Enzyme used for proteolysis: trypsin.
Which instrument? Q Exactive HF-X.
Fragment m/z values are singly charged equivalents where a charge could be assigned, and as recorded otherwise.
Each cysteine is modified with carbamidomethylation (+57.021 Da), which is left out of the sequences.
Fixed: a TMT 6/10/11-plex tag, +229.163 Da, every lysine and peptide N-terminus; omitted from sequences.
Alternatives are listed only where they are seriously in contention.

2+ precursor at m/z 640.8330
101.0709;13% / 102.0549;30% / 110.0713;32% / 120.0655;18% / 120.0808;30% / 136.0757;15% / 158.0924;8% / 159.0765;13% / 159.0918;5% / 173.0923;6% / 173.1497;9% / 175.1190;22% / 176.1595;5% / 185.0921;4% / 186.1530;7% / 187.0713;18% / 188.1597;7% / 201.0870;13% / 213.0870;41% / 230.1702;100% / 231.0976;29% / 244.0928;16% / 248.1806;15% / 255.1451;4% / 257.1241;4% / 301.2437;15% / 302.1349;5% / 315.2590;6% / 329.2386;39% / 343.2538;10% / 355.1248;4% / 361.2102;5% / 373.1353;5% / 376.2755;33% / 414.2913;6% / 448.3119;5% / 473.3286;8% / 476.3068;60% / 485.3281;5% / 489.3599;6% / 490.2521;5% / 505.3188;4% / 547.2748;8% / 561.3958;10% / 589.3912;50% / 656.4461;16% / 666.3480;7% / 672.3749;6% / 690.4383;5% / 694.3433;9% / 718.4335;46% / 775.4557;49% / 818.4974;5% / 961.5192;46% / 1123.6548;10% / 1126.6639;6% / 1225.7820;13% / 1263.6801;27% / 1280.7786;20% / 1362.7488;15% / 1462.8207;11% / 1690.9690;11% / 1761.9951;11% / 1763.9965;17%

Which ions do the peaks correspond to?
y1-H2O = 102.0549, y1 = 120.0655, imm. F = 120.0808, internal-EG-CO = 159.0765, internal-AE-CO = 173.0923, internal-EG = 187.0713, internal-AE = 201.0870, cleaved tag = 230.1702, y2-H2O = 231.0976, internal-GAD = 244.0928, a1 = 301.2437, y3-H2O = 302.1349, b1 = 329.2386, internal-EGAD = 373.1353, a2 = 448.3119, b2 = 476.3068, a3 = 561.3958, b3 = 589.3912, a4 = 690.4383, b4 = 718.4335, b5 = 775.4557, b7 = 961.5192

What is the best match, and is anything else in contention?
VFIEGADAET
Chance of being right: 99%